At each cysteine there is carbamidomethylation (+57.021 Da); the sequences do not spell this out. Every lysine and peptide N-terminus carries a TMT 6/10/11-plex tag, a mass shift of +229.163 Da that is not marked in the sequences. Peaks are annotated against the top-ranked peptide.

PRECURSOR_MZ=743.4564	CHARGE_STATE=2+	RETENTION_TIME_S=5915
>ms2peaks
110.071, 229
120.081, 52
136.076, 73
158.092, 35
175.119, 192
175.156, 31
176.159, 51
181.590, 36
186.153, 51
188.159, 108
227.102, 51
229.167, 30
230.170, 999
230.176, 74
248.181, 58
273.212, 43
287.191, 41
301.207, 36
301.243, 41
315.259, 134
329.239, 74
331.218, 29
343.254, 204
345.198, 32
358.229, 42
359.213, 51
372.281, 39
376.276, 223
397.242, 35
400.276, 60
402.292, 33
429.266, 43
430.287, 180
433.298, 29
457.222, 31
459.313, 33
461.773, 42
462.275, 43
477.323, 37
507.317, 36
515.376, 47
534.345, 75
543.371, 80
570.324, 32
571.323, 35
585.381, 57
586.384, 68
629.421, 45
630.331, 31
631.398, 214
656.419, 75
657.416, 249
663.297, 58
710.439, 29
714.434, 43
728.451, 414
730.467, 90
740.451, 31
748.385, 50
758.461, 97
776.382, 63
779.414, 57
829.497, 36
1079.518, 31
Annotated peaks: {"y1 +K": 376.276, "y2 +T": 477.323, "y3 +G": 534.345, "y4 +P": 631.398, "y5 +P": 728.451, "y6 +T": 829.497, "b1 +L": 343.254, "b2 +S": 430.287, "b3 +L": 543.371, "b4 +N": 657.416, "b5 +T": 758.461, "y2-H2O": 459.313, "y5-H2O": 710.439, "b5-H2O": 740.451, "a1": 315.259, "a2": 402.292, "a3": 515.376, "a4": 629.421, "a5": 730.467, "cleaved tag": 230.170}
Plausible peptides:
#1 LSLNTPPGTK	99%
Monoisotopic mass: 1484.8968 Da
Precursor mass error: +1.0 ppm
Intensity explained: 57%
Bonds covered: 9 of 9
Neutral mass: 1484.898 Da
Order taken from the database: none

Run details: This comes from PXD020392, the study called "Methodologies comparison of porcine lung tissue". The sample derives from Sus scrofa domesticus. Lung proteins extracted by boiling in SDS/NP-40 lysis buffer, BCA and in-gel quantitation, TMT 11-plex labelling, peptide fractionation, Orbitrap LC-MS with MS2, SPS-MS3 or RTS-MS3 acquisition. Recorded for this sample: material: lung tissue; tmt mix: control and hydrogen sulfide inhalation lung samples; fraction: fraction 4. The digest was prepared with trypsin. Peptides were fragmented with HCD and the spectra were recorded on Orbitrap Fusion Lumos.